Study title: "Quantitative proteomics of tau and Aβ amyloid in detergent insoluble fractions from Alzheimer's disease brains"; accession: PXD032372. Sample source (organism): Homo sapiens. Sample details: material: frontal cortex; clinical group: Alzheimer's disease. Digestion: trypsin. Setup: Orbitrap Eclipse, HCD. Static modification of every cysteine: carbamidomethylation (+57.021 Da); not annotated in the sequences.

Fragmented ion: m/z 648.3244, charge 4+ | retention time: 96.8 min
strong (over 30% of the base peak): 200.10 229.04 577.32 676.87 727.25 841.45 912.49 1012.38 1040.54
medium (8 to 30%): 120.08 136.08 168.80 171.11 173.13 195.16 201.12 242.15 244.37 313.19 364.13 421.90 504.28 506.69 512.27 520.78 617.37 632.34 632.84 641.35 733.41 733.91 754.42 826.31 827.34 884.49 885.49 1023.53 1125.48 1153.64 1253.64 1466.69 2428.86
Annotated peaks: 1012.38 b9 | 676.87 y12 2+ | 1040.54 y9 | 841.45 y7 | 577.32 y10 2+ | 912.49 y8 | 727.25 b6 | 200.10 int AQ | 1125.48 b10 | 641.35 y11 2+ | 504.28 y4 | 826.31 b7 | 632.84 y11-NH3 2+ | 512.27 y9-NH3 2+ | 506.69 b9 2+ | 617.37 y5 | 1153.64 y10 | 733.91 y13 2+ M+1 | 313.19 int LAQ | 733.41 y13 2+ | 632.34 y11-H2O 2+ | 201.12 int TV | 520.78 y9 2+ | 171.11 int VA | 754.42 y6 | 1023.53 y9-NH3 | 364.13 b6 2+ | 242.15 int QI | 173.13 int TV-CO
Candidates, best first:
1. SN(deam)HEEEVADLLAQIQASHITVER | good, 90%
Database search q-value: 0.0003
Observed mass: 2589.268 Da